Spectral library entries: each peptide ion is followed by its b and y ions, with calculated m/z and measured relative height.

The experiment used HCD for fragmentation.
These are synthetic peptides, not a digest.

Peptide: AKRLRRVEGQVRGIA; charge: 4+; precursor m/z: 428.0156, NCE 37
MZ=203.14; y=11; ann=y(2)
MZ=261.18; y=44; ann=b(6)(3+)
MZ=337.22; y=67; ann=b(8)(3+)
MZ=356.22; y=33; ann=b(9)(3+)
MZ=398.91; y=100; ann=b(10)(3+)
MZ=416.26; y=39; ann=y(4)
MZ=431.93; y=28; ann=b(11)(3+)
MZ=451.94; y=11; ann=y(12)(3+)
MZ=483.97; y=61; ann=b(12)(3+)
MZ=502.97; y=61; ann=b(13)(3+)
MZ=503.97; y=22; ann=y(13)(3+)
MZ=515.33; y=56; ann=y(5)
MZ=533.83; y=67; ann=b(9)(2+)
MZ=542.81; y=17; ann=y(10)(2+)
MZ=546.67; y=28; ann=y(14)(3+)
MZ=597.86; y=78; ann=b(10)(2+)
MZ=647.40; y=39; ann=b(11)(2+)
MZ=700.41; y=61; ann=y(7)
MZ=829.45; y=11; ann=y(8)
MZ=928.52; y=11; ann=y(9)

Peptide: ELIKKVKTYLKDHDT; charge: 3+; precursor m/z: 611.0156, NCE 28
MZ=120.07; y=22; ann=y(1)
MZ=235.09; y=39; ann=y(2)
MZ=243.13; y=86; ann=b(2)
MZ=356.22; y=11; ann=b(3)
MZ=364.68; y=8; ann=y(6)(2+)
MZ=372.15; y=33; ann=y(3)
MZ=420.29; y=47; ann=b(7)(2+)
MZ=446.21; y=19; ann=y(7)(2+)
MZ=470.81; y=17; ann=b(8)(2+)
MZ=487.18; y=22; ann=y(4)
MZ=496.74; y=39; ann=y(8)(2+)
MZ=552.34; y=22; ann=b(9)(2+)
MZ=560.79; y=19; ann=y(9)(2+)
MZ=608.89; y=28; ann=b(10)(2+)
MZ=610.32; y=61; ann=y(10)(2+)
MZ=612.41; y=11; ann=b(5)
MZ=615.27; y=44; ann=y(5)
MZ=674.37; y=61; ann=y(11)(2+)
MZ=711.48; y=19; ann=b(6)
MZ=728.36; y=50; ann=y(6)
MZ=730.45; y=19; ann=b(12)(2+)
MZ=738.41; y=97; ann=y(12)(2+)
MZ=794.96; y=100; ann=y(13)(2+)
MZ=798.98; y=28; ann=b(13)(2+)
MZ=839.57; y=8; ann=b(7)
MZ=851.50; y=6; ann=y(14)(2+)
MZ=856.49; y=11; ann=b(14)(2+)
MZ=891.42; y=44; ann=y(7)
MZ=992.47; y=39; ann=y(8)
MZ=1120.56; y=8; ann=y(9)

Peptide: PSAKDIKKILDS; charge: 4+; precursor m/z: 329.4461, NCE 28
MZ=106.05; y=100; ann=y(1)
MZ=185.09; y=23; ann=b(2)
MZ=192.62; y=11; ann=b(4)(2+)
MZ=221.08; y=28; ann=y(2)
MZ=250.13; y=77; ann=b(5)(2+)
MZ=256.13; y=15; ann=b(3)
MZ=327.87; y=11; ann=b(9)(3+)
MZ=352.22; y=5; ann=y(6)(2+)
MZ=365.57; y=10; ann=b(10)(3+)
MZ=403.91; y=24; ann=b(11)(3+)
MZ=408.76; y=28; ann=y(7)(2+)
MZ=434.77; y=19; ann=b(8)(2+)
MZ=491.31; y=23; ann=b(9)(2+)
MZ=499.25; y=40; ann=b(5)
MZ=547.85; y=11; ann=b(10)(2+)
MZ=565.84; y=5; ann=y(10)(2+)
MZ=575.34; y=10; ann=y(5)
MZ=612.34; y=6; ann=b(6)
MZ=703.43; y=12; ann=y(6)
MZ=740.43; y=5; ann=b(7)

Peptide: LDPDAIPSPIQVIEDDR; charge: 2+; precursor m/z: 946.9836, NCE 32
MZ=175.12; y=3; ann=y(1)
MZ=229.12; y=1; ann=b(2)
MZ=290.15; y=6; ann=y(2)
MZ=405.17; y=2; ann=y(3)
MZ=512.24; y=30; ann=b(5)
MZ=534.22; y=2; ann=y(4)
MZ=542.79; y=3; ann=y(9)(2+)
MZ=625.32; y=26; ann=b(6)
MZ=634.83; y=5; ann=y(11)(2+)
MZ=647.30; y=3; ann=y(5)
MZ=691.37; y=2; ann=y(12)(2+)
MZ=746.37; y=2; ann=y(6)
MZ=832.93; y=2; ann=y(15)(2+)
MZ=874.43; y=2; ann=y(7)
MZ=1084.56; y=6; ann=y(9)
MZ=1171.60; y=3; ann=y(10)
MZ=1268.65; y=100; ann=y(11)
MZ=1381.73; y=4; ann=y(12)

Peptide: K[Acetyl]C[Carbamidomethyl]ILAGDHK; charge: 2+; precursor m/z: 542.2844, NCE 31
MZ=147.11; y=21; ann=y(1)
MZ=284.17; y=65; ann=y(2)
MZ=331.14; y=88; ann=b(2)
MZ=399.20; y=2; ann=y(3)
MZ=444.23; y=61; ann=b(3)
MZ=456.22; y=31; ann=y(4)
MZ=457.23; y=8; ann=y(8)(2+)
MZ=469.23; y=3; ann=b(8)(2+)
MZ=527.26; y=55; ann=y(5)
MZ=557.31; y=14; ann=b(4)
MZ=628.35; y=2; ann=b(5)
MZ=640.34; y=82; ann=y(6)
MZ=753.43; y=100; ann=y(7)
MZ=800.40; y=7; ann=b(7)
MZ=913.46; y=55; ann=y(8)
MZ=937.46; y=7; ann=b(8)

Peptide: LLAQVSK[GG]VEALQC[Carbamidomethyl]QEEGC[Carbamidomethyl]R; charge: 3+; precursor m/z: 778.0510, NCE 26
MZ=175.12; y=7; ann=y(1)
MZ=227.18; y=71; ann=b(2)
MZ=298.21; y=19; ann=b(3)
MZ=335.15; y=3; ann=y(2)
MZ=389.66; y=2; ann=y(6)(2+)
MZ=392.17; y=25; ann=y(3)
MZ=426.27; y=20; ann=b(4)
MZ=469.68; y=13; ann=y(7)(2+)
MZ=521.21; y=21; ann=y(4)
MZ=525.34; y=22; ann=b(5)
MZ=533.71; y=18; ann=y(8)(2+)
MZ=541.81; y=2; ann=b(9)(2+)
MZ=577.33; y=7; ann=b(10)(2+)
MZ=590.25; y=8; ann=y(9)(2+)
MZ=612.37; y=5; ann=b(6)
MZ=625.77; y=6; ann=y(10)(2+)
MZ=633.87; y=5; ann=b(11)(2+)
MZ=650.26; y=29; ann=y(5)
MZ=690.29; y=6; ann=y(11)(2+)
MZ=697.90; y=4; ann=b(12)(2+)
MZ=739.82; y=6; ann=y(12)(2+)
MZ=854.51; y=5; ann=b(7)
MZ=860.89; y=22; ann=y(13)(2+)
MZ=904.41; y=100; ann=y(14)(2+)
MZ=938.35; y=75; ann=y(7)
MZ=953.58; y=7; ann=b(8)
MZ=953.94; y=68; ann=y(15)(2+)
MZ=1017.97; y=26; ann=y(16)(2+)
MZ=1053.49; y=95; ann=y(17)(2+)
MZ=1066.40; y=53; ann=y(8)
MZ=1082.62; y=6; ann=b(9)
MZ=1110.03; y=7; ann=y(18)(2+)
MZ=1153.66; y=9; ann=b(10)
MZ=1179.49; y=18; ann=y(9)
MZ=1250.53; y=17; ann=y(10)
MZ=1266.74; y=8; ann=b(11)
MZ=1379.57; y=17; ann=y(11)
MZ=1394.80; y=2; ann=b(12)
MZ=1478.64; y=8; ann=y(12)

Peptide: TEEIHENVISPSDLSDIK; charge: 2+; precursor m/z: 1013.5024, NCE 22
MZ=260.20; y=67; ann=y(2)
MZ=739.33; y=33; ann=b(6)
MZ=777.40; y=67; ann=y(7)
MZ=874.45; y=67; ann=y(8)
MZ=952.44; y=67; ann=b(8)
MZ=961.48; y=100; ann=y(9)
MZ=1065.52; y=100; ann=b(9)
MZ=1074.57; y=33; ann=y(10)

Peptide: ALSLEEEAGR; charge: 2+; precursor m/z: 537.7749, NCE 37
MZ=175.12; y=13; ann=y(1)
MZ=185.13; y=55; ann=b(2)
MZ=232.14; y=11; ann=y(2)
MZ=272.16; y=24; ann=b(3)
MZ=303.18; y=35; ann=y(3)
MZ=402.20; y=1; ann=y(7)(2+)
MZ=432.22; y=31; ann=y(4)
MZ=561.26; y=55; ann=y(5)
MZ=690.31; y=76; ann=y(6)
MZ=803.39; y=30; ann=y(7)
MZ=890.42; y=100; ann=y(8)
MZ=1003.51; y=1; ann=y(9)

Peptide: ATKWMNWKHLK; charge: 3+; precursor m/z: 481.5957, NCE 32
MZ=147.11; y=57; ann=y(1)
MZ=173.09; y=32; ann=b(2)
MZ=199.13; y=3; ann=y(3)(2+)
MZ=260.20; y=38; ann=y(2)
MZ=263.18; y=2; ann=y(4)(2+)
MZ=301.19; y=8; ann=b(3)
MZ=356.22; y=10; ann=y(5)(2+)
MZ=397.26; y=62; ann=y(3)
MZ=413.24; y=8; ann=y(6)(2+)
MZ=478.76; y=21; ann=y(7)(2+)
MZ=487.27; y=14; ann=b(4)
MZ=525.35; y=31; ann=y(4)
MZ=571.80; y=100; ann=y(8)(2+)
MZ=592.30; y=4; ann=b(9)(2+)
MZ=635.85; y=75; ann=y(9)(2+)
MZ=648.84; y=9; ann=b(10)(2+)
MZ=686.37; y=28; ann=y(10)(2+)
MZ=711.43; y=21; ann=y(5)
MZ=732.35; y=7; ann=b(6)
MZ=825.47; y=34; ann=y(6)
MZ=918.43; y=3; ann=b(7)
MZ=956.51; y=29; ann=y(7)
MZ=1046.52; y=3; ann=b(8)
MZ=1142.59; y=21; ann=y(8)

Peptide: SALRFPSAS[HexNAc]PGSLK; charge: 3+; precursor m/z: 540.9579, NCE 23
MZ=147.11; y=14; ann=y(1)
MZ=159.08; y=39; ann=b(2)
MZ=251.16; y=22; ann=y(5)(2+)
MZ=260.20; y=9; ann=y(2)
MZ=336.70; y=6; ann=b(6)(2+)
MZ=380.21; y=17; ann=b(7)(2+)
MZ=404.25; y=5; ann=y(4)
MZ=415.73; y=15; ann=b(8)(2+)
MZ=428.26; y=15; ann=b(4)
MZ=501.30; y=82; ann=y(5)
MZ=575.33; y=22; ann=b(5)
MZ=675.36; y=18; ann=y(11)(2+)
MZ=731.90; y=100; ann=y(12)(2+)
MZ=759.41; y=14; ann=b(7)
MZ=830.45; y=20; ann=b(8)